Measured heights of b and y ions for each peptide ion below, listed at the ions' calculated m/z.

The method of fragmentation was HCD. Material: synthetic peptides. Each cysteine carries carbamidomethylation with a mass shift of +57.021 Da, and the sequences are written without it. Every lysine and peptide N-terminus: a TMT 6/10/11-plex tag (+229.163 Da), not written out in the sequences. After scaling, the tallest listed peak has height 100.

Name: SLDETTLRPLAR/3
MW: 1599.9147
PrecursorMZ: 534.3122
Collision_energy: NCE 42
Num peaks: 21
175.119 89 y1+
228.650 6 y4++
246.156 4 y2+
306.701 4 y5++
317.202 25 b1+
359.240 8 y3+
363.243 4 y6++
430.286 20 b2+
456.293 86 y4+
464.290 21 y8++
528.812 35 y9++
545.313 100 b3+
573.322 11 b8++
586.325 4 y10++
621.848 8 b9++
642.867 7 y11++
674.356 37 b4+
678.390 9 b10++
713.909 9 b11++
775.404 17 b5+
876.451 8 b6+

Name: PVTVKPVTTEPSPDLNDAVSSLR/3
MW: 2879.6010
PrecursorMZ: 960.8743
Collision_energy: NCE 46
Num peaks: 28
175.119 40 y1+
288.203 7 y2+
327.223 4 b1+
375.235 8 y3+
426.291 41 b2+
462.267 13 y4+
492.336 38 b5++
527.339 71 b3+
540.863 4 b6++
561.336 8 y5+
590.397 10 b7++
626.407 33 b4+
632.373 100 y6+
640.921 10 b8++
691.445 6 b9++
747.400 11 y7+
755.966 10 b10++
804.492 3 b11++
848.008 2 b12++
861.442 12 y8+
974.527 45 y9+
983.665 10 b5+
1089.553 5 y10+
1186.606 10 y11+
1273.638 4 y12+
1370.691 17 y13+
1499.734 2 y14+
1600.781 2 y15+

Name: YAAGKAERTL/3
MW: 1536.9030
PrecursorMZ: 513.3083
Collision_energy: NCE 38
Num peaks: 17
132.102 18 y1+
233.150 24 y2+
389.251 35 y3+
393.234 35 b1+
464.271 38 b2+
473.798 3 y6++
475.297 100 b5++
502.309 12 y7++
510.816 71 b6++
518.293 6 y4+
535.308 15 b3+
537.827 26 y8++
573.346 67 y9++
575.337 96 b7++
589.330 10 y5+
592.329 6 b4+
1003.610 4 y7+

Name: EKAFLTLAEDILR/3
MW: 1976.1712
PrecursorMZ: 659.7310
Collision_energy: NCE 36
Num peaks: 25
175.119 74 y1+
288.203 11 y2+
358.739 12 b2++
359.213 9 b1+
394.258 27 b3++
401.287 85 y3+
467.792 59 b4++
516.314 19 y4+
524.334 50 b5++
574.858 56 b6++
631.400 45 b7++
666.918 29 b8++
716.394 27 y6+
731.440 17 b9++
787.508 2 b3+
788.953 100 b10++
809.990 5 y12++
829.478 15 y7+
845.495 9 b11++
902.037 7 b12++
930.525 24 y8+
934.576 2 b4+
1043.609 11 y9+
1190.678 4 y10+
1261.715 3 y11+

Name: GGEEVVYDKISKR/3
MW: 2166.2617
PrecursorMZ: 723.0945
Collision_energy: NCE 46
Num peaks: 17
175.119 76 y1+
287.192 20 b1+
344.213 16 b2+
473.256 46 b3+
532.377 9 y2+
545.379 41 y5++
602.298 100 b4+
619.409 12 y3+
684.424 2 y7++
701.367 59 b5+
718.395 7 b9++
732.493 7 y4+
800.435 24 b6+
963.498 6 b7+
1078.525 21 b8+
1089.751 7 y5+
1367.841 4 y7+

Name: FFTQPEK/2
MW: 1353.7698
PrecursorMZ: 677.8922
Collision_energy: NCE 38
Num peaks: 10
376.276 50 y1+
377.239 60 b1+
505.318 6 y2+
524.307 29 b2+
602.371 100 y3+
625.355 25 b3+
730.430 8 y4+
753.413 30 b4+
831.477 11 y5+
978.546 12 y6+

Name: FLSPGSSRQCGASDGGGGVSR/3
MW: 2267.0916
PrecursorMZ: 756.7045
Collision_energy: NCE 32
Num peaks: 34
175.119 43 y1+
262.151 6 y2+
377.239 30 b1+
418.241 2 y4+
475.262 3 y5+
490.323 26 b2+
531.301 10 b8++
532.284 5 y6+
577.355 40 b3+
589.305 100 y7+
595.330 3 b9++
675.345 6 b10++
703.856 4 b11++
704.332 10 y8+
731.429 11 b5+
739.375 8 b12++
782.891 4 b13++
791.364 14 y9+
797.853 4 y17++
818.461 9 b6+
840.404 45 b14++
846.379 28 y18++
862.401 6 y10+
889.895 18 y19++
897.426 4 b16++
905.493 6 b7+
919.423 19 y11+
925.936 6 b17++
946.437 24 y20++
954.447 22 b18++
1003.981 6 b19++
1047.497 15 b20++
1079.453 16 y12+
1207.512 10 y13+